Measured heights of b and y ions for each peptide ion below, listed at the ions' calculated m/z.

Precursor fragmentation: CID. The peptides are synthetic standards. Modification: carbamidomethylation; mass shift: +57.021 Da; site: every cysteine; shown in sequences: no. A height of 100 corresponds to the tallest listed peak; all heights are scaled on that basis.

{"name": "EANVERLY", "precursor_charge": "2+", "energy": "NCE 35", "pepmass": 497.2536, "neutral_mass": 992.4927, "mass_to_charge": [580.309, 451.266, 182.081, 397.214, 812.426, 793.420, 679.377, 295.165, 414.198, 315.130, 201.087, 406.717, 699.342, 432.732, 543.241], "i": [100, 33, 24, 17, 14, 13, 12, 10, 10, 5, 4, 4, 4, 2, 2], "assignment": ["y4", "y3", "y1", "y6++", "b7", "y6", "y5", "y2", "b4", "b3", "b2", "b7++", "b6", "y7++", "b5"]}

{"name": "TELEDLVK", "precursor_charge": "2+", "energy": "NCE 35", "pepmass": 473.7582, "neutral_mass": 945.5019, "mass_to_charge": [716.419, 231.098, 603.335, 344.182, 359.265, 800.404, 246.181, 845.461], "i": [100, 38, 15, 5, 3, 3, 2, 2], "assignment": ["y6", "b2", "y5", "b3", "y3", "b7", "y2", "y7"]}

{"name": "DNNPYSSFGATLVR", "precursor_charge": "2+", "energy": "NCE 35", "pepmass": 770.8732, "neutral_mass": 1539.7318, "mass_to_charge": [1197.626, 616.378, 488.319, 937.510, 850.478, 599.317, 656.338, 763.446, 559.356, 387.271, 1053.427, 925.369, 1100.573, 691.268, 1366.627, 344.120, 230.077, 713.360, 274.187, 604.236, 1154.475, 982.390, 1267.559, 1311.669, 441.173, 550.790, 778.300], "i": [100, 79, 51, 45, 44, 39, 39, 34, 25, 17, 15, 13, 13, 12, 12, 11, 10, 10, 9, 8, 8, 6, 5, 4, 3, 3, 2], "assignment": ["y11", "y6", "y4", "y9", "y8", "y11++", "y12++", "y7", "y5", "y3", "b10", "b8", "y10", "b6", "b13", "b3", "b2", "y13++", "y2", "b5", "b11", "b9", "b12", "y12", "b4", "y10++", "b7"]}

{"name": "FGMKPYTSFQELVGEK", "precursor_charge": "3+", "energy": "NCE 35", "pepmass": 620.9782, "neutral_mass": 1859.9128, "mass_to_charge": [594.281, 857.911, 802.430, 674.372, 764.879, 333.177, 658.803, 715.345, 475.253, 545.329, 432.245, 912.428, 825.396, 530.252, 949.499, 793.390, 724.349, 401.719, 828.919, 1059.497, 464.233, 518.769, 456.718, 413.202, 276.155, 1036.531, 569.293, 763.398, 362.678, 699.351, 336.138, 650.825, 205.097, 337.690, 1187.555, 561.285], "i": [100, 94, 89, 85, 80, 63, 56, 54, 49, 46, 45, 40, 24, 23, 20, 19, 18, 17, 17, 17, 14, 12, 11, 10, 9, 8, 7, 7, 6, 6, 5, 5, 3, 2, 2, 1], "assignment": ["b10++", "b15++", "y7", "y6", "b13++", "y3", "b11++", "b12++", "y8++", "y5", "y4", "b8", "b7", "b9++", "y8", "b14++", "b6", "y7++", "y14++", "b9", "b4", "y9++", "b8++", "b7++", "y2", "y9", "y10++", "y13++", "b6++", "y12++", "b3", "y11++", "b2", "y6++", "b10", "b5"]}

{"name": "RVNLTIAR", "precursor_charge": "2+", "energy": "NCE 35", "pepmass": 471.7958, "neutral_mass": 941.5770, "mass_to_charge": [768.473, 175.119, 697.436, 786.483, 584.352, 687.415, 359.240, 460.288, 573.372, 246.156, 384.740, 393.745, 370.220, 483.304, 256.177, 344.211, 349.221, 242.156, 292.679, 287.190], "i": [100, 98, 59, 52, 32, 30, 27, 27, 16, 12, 12, 12, 11, 9, 6, 5, 5, 4, 4, 2], "assignment": ["b7", "y1", "b6", "y7", "b5", "y6", "y3", "y4", "y5", "y2", "b7++", "y7++", "b3", "b4", "b2", "y6++", "b6++", "b4++", "b5++", "y5++"]}

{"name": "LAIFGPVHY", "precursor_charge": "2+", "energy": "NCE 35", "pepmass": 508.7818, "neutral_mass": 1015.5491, "mass_to_charge": [719.351, 416.721, 572.283, 832.435, 298.213, 445.281, 185.128, 515.261, 418.208, 903.472, 319.140, 835.482, 698.424, 360.179, 452.240, 502.302], "i": [100, 94, 90, 46, 26, 24, 18, 15, 9, 6, 5, 3, 2, 1, 1, 1], "assignment": ["y6", "y7++", "y5", "y7", "b3", "b4", "b2", "y4", "y3", "y8", "y2", "b8", "b7", "y6++", "y8++", "b5"]}